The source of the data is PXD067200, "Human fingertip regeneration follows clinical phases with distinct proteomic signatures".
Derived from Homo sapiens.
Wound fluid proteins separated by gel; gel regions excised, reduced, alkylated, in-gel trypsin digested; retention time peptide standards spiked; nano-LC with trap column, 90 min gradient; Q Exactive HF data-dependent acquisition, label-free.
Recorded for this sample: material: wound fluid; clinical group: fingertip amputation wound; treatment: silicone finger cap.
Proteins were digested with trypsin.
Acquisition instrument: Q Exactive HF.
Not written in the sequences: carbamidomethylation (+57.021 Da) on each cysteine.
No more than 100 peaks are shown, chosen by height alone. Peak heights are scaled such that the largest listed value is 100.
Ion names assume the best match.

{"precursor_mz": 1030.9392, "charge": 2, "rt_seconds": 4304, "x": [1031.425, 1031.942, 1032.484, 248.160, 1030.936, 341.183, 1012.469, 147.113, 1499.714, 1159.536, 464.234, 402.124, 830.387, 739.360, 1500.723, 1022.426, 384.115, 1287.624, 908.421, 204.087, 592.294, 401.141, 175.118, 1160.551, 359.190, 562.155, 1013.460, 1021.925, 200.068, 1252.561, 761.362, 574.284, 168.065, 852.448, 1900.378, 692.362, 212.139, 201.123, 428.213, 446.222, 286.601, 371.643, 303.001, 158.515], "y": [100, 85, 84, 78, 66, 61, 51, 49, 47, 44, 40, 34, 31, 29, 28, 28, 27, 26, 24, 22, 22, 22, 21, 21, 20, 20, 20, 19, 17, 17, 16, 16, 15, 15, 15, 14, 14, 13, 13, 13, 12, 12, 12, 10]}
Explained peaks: y(1) +K 147.113, y(2) +T 248.160, y(4) +SE 464.234, y(5) +Q 592.294, y(6) +F 739.360, y(7) +L 852.448, y(8) +C 1012.469, y(9) +F 1159.536, y(10) +K 1287.624, y(12) +PD 1499.714, y(13)(2+) +C 830.387, b(2) +(fo)-NG 200.068, b(4) +SD 402.124, b(5) +C 562.155, y(3)-18 359.190, y(4)-18 446.222, y(5)-18 574.284, b(4)-18 384.115, p-18(2+) 1021.925, p-17(2+) 1022.426, p(2+) 1030.936, internal PDK 341.183, internal PDKFCL 761.362, y(12)+i 1500.723
Candidate peptides:
- (fo)-NGSDCPDKFCLFQSETK | strong
Modifications: formylation on the N-terminus
Explained intensity: 59%
Organism: Homo sapiens
Neutral mass: 2059.864 Da
Order not shown by the fragments: N1-G2, S3-D4, P6-D7, S14-E15